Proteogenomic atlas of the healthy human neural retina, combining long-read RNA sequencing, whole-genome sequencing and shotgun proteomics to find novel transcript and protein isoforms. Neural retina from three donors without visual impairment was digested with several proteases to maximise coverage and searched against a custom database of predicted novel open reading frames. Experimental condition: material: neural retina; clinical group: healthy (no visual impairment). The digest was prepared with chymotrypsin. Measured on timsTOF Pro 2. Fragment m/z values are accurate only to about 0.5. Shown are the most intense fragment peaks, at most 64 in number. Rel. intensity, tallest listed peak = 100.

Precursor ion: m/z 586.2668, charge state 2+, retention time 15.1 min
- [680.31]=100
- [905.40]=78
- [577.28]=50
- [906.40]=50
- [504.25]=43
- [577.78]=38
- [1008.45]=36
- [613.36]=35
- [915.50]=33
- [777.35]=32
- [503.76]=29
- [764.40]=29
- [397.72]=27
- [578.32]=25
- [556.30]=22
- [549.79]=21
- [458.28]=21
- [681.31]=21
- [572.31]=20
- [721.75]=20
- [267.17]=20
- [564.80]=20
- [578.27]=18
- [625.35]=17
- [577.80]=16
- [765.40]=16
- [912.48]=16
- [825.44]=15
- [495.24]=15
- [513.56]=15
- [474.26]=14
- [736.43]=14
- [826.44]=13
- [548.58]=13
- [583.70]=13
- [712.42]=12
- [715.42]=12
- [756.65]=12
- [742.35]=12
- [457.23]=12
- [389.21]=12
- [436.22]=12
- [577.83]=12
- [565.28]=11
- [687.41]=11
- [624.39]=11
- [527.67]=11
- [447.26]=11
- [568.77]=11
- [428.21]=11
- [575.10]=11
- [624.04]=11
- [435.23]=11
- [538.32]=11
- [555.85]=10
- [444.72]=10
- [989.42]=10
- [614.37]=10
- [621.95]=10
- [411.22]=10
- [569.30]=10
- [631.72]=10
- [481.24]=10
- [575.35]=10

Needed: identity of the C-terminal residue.
F = phenylalanine.

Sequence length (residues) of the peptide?
10 residues long.

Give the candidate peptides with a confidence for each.
1. YGSKEDPQTF (near certain)

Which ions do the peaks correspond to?
267.17 -> y2+; 736.43 -> y6+; 1008.45 -> y9+; 436.22 -> b4+; 565.28 -> b5+; 680.31 -> b6+; 777.35 -> b7+; 905.40 -> b8+; 474.26 -> y4-H2O+; 989.42 -> b9-NH3+; 577.28 -> parent-H2O++; 681.31 -> b6+ iso1; 906.40 -> b8+ iso1

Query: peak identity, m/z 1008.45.
The m/z 1008.45 peak is y9+, meaning the last 9 residues (GSKEDPQTF), charge 1+.

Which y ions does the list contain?
y2, y6 and y9.

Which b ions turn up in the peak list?
b4, b5, b6, b7 and b8.

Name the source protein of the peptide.
Serotransferrin (TF, P02787), residues 104 to 113.